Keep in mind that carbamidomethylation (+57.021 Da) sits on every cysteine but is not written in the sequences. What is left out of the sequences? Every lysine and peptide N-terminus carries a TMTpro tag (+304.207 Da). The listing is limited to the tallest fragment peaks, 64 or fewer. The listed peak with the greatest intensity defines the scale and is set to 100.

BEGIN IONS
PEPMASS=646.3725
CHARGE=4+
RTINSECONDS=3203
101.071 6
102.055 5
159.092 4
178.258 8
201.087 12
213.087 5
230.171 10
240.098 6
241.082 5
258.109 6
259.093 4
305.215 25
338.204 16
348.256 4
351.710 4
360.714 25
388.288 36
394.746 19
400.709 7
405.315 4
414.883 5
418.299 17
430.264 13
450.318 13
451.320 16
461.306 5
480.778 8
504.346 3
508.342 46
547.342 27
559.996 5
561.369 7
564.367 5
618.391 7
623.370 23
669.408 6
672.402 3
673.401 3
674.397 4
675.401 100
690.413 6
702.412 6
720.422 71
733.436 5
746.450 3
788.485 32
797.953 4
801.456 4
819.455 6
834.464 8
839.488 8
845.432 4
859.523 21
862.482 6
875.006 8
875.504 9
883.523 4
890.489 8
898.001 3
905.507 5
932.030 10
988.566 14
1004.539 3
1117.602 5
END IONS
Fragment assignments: 451.320 [y1 +K], 508.342 [y2 +G], 623.370 [y3 +D], 720.422 [y4 +P], 360.714 [y4(2+)], 834.464 [y5 +N], 905.507 [y6 +A], 669.408 [y7(2+) +K], 733.436 [y8(2+) +Q], 797.953 [y9(2+) +E], 862.482 [y10(2+) +E], 898.001 [y11(2+) +A], 418.299 [b1 +L], 547.342 [b2 +E], 675.401 [b3 +Q], 788.485 [b4 +I], 859.523 [b5 +A], 988.566 [b6 +E], 1117.602 [b7 +E], 839.488 [b9(2+) +QK], 875.006 [b10(2+) +A], 932.030 [b11(2+) +N], 702.412 [y4-H2O], 351.710 [y4-H2O(2+)], 201.087 [internal AE], 213.087 [internal PD], 240.098 [internal EQ-H2O], 241.082 [internal EE-H2O], 258.109 [internal EQ], 259.093 [internal EE], 504.346 [internal KA], 561.369 [internal QK], 618.391 [internal KAN], 672.402 [internal EQK-H2O], 690.413 [internal EQK], 746.450 [internal QKAN], 819.455 [internal EEQK], 101.071 [imm Q], 102.055 [imm E], 305.215 [intact tag], 875.504 [b10(2+) isotope]
Rank 1: LEQIAEEQKANPDGK [near certain, 99%]
Mods: only the fixed ones
Precursor error: +2.9 ppm
Explained intensity: 75%
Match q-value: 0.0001
Source protein: RNA-binding protein Raly (Raly, Q64012)
Protein positions: 208-222
Order not fixed by the main ion series: none

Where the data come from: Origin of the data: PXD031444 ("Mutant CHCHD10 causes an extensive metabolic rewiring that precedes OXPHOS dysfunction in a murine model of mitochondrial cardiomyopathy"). Sample from Mus musculus. Recorded for this sample: material: heart. Enzyme: trypsin. MS2 spectra: HCD, acquired on Orbitrap Fusion Lumos.